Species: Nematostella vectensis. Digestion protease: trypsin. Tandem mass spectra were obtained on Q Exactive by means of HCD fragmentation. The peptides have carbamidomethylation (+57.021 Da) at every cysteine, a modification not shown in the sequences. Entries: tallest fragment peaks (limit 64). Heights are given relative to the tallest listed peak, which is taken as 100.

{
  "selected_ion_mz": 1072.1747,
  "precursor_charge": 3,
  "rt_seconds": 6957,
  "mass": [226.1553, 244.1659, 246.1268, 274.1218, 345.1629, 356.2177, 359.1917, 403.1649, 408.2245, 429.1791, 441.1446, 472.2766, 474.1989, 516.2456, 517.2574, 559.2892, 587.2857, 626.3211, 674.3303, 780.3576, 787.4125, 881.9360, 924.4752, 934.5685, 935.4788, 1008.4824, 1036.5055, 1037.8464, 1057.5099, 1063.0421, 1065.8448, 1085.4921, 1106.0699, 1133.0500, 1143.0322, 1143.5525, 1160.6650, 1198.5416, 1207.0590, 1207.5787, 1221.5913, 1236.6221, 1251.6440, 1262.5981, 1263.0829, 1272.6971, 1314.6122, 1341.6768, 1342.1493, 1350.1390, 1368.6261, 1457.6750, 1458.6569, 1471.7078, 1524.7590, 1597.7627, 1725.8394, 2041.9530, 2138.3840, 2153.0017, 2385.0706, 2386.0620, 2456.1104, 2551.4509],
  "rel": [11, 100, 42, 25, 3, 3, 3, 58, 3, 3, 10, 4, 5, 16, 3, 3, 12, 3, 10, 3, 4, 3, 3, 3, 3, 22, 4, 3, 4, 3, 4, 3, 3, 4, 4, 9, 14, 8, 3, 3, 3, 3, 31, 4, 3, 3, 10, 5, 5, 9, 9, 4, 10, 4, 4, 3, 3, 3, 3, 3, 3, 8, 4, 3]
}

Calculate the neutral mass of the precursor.
(m/z − 1.00728) × 3 = 3213.502 Da.

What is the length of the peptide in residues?
28 residues in total.

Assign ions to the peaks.
226.16 = y2-H2O, 244.17 = y2, 246.13 = a2, 274.12 = b2, 356.22 = internal-LEL, 359.19 = y3, 403.16 = b3, 472.28 = y4, 516.25 = b4, 559.29 = a5, 587.29 = b5, 626.32 = y11++, 674.33 = b6, 787.41 = y7, 924.48 = y8, 1143.03 = y20++, 1198.54 = y21-NH3++, 1207.06 = y21++, 1251.64 = y11, 1262.60 = b22-NH3++, 1314.61 = b23++, 1350.14 = y24++, 1524.76 = y13, 2153.00 = y19-H2O

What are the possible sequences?
1. CLELASQQNTTEDLSCLPVMHISDIDPK, very high

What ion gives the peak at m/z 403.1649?
The identity of the m/z 403.1649 peak is b3: the first 3 residues (CLE), charge 1+.

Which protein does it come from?
Presequence protease, mitochondrial (NEMVEDRAFT_v1g88690, A7RPA0), residues 503 to 530.

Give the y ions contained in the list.
y2, y3, y4, y7, y8, y11, y13, y20, y21 and y24.

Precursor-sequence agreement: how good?
We calculate m/z 1072.1737, so the error is +1.0 ppm.